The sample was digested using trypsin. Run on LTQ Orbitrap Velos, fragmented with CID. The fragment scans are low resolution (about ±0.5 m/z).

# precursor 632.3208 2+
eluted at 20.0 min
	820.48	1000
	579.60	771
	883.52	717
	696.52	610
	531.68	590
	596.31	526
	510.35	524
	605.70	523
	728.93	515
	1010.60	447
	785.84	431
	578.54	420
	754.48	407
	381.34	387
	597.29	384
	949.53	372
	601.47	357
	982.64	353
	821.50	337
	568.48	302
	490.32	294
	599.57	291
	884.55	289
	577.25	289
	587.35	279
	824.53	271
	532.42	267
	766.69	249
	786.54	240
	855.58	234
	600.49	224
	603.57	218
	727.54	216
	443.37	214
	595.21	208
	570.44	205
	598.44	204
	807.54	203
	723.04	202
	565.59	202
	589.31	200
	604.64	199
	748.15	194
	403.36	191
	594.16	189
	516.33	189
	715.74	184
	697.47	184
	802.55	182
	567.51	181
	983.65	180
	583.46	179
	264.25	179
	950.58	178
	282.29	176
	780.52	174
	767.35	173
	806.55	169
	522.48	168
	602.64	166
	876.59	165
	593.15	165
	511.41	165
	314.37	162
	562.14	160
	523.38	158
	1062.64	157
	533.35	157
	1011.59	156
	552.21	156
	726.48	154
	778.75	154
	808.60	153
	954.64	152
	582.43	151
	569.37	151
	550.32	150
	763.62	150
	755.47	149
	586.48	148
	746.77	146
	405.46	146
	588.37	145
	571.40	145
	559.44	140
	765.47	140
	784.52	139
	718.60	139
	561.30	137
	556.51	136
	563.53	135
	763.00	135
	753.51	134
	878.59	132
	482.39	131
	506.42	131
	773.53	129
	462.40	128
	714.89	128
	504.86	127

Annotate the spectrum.
282.29 → y2 +PR(+10.01)
381.34 → y3 +V
510.35 → y4 +E
696.52 → y6 +GE
824.53 → y7 +Q
1010.60 → y8 +W
568.48 → b4
754.48 → b6 +GE
883.52 → b7 +E
982.64 → b8 +V
264.25 → y2-H2O
806.55 → y7-H2O
807.54 → y7-NH3
550.32 → b4-H2O
1062.64 → b9-NH3
511.41 → y4 M+1
569.37 → b4 M+1
697.47 → y6 M+1
755.47 → b6 M+1
884.55 → b7 M+1
983.65 → b8 M+1
1011.59 → y8 M+1

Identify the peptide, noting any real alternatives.
SR(+10.01)WQGEEVPR(+10.01) (0.99)